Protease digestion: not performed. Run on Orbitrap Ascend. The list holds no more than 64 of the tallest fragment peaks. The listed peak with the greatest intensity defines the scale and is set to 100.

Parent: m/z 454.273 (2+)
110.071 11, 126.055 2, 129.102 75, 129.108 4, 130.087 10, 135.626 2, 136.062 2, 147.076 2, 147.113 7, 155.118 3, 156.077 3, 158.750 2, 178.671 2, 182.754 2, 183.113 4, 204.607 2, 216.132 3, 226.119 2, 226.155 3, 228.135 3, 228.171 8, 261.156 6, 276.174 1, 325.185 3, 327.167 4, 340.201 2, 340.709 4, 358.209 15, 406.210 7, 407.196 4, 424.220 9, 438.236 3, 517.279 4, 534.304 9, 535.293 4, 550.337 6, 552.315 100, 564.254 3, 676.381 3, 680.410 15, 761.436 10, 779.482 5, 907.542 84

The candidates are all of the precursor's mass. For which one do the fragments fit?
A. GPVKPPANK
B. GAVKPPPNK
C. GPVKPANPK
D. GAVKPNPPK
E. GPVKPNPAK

Option B. b and y ion matches: 3 for A, 10 for B, 4 for C, 7 for D and 2 for E.

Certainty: 0.99
Identified fragments:
- 129.10: y1-H2O
- 130.09: y1-NH3
- 147.11: y1
- 226.16: internal KP
- 228.14: b3
- 228.17: internal VK
- 261.16: y2
- 340.20: y3-H2O
- 340.71: y6(2+)
- 358.21: y3
- 406.21: internal PPPN
- 438.24: y4-NH3
- 535.29: y5-NH3
- 550.34: b6
- 552.32: y5
- 680.41: y6
- 761.44: b8
- 779.48: y7
- 907.54: precursor